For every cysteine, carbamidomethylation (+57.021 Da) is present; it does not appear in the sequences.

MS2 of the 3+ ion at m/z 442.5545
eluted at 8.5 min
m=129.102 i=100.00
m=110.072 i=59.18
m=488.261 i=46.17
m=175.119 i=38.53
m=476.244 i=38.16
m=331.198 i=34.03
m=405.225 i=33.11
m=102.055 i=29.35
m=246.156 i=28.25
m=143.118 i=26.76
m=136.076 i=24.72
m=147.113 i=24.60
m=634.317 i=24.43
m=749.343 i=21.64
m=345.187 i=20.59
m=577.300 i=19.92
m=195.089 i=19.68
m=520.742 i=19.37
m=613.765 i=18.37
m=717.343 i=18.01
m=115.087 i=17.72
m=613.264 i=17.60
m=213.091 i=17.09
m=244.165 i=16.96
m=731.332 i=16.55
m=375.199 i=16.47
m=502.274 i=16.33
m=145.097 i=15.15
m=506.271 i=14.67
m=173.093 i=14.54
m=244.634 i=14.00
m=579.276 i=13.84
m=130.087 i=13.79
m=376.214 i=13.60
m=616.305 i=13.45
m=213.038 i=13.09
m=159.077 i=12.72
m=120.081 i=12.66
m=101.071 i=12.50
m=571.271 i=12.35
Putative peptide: HGPLTADGTTEAR (confident)
Modifications: none
Molecular formula: C54H88N18O21
Theoretical neutral mass: 1324.6371 Da
Matched intensity: 48%
Backbone bonds with an ion: 9 of 12
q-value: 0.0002
Protein: Tenascin-X (TNXB, P22105)
Position in protein: 1750-1762
Taxon: Homo sapiens
Observed mass: 1324.642 Da
Order taken from the database: H1-G2, P3-L4, G8-T9
Marked peaks: E immonium at 102.055, H immonium at 110.072, internal-TA-CO at 145.097, internal-GT at 159.077, internal-TA at 173.093, y1+ at 175.119, b2+ at 195.089, b5-H2O++ at 244.634, y2+ at 246.156, y3+ at 375.199, b4+ at 405.225, y4+ at 476.244, b5-H2O+ at 488.261, b5+ at 506.271, b6+ at 577.300, y6-H2O+ at 616.305, y6+ at 634.317, y7-H2O+ at 731.332

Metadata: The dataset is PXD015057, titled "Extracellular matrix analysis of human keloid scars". Organism(s): Homo sapiens. Conditions of this sample: material: dermis (de-epithelialized skin); extract: 0.5 M sodium chloride (loosely bound ECM fraction). Peptides were produced with trypsin as the protease. The measurements were made on Q Exactive.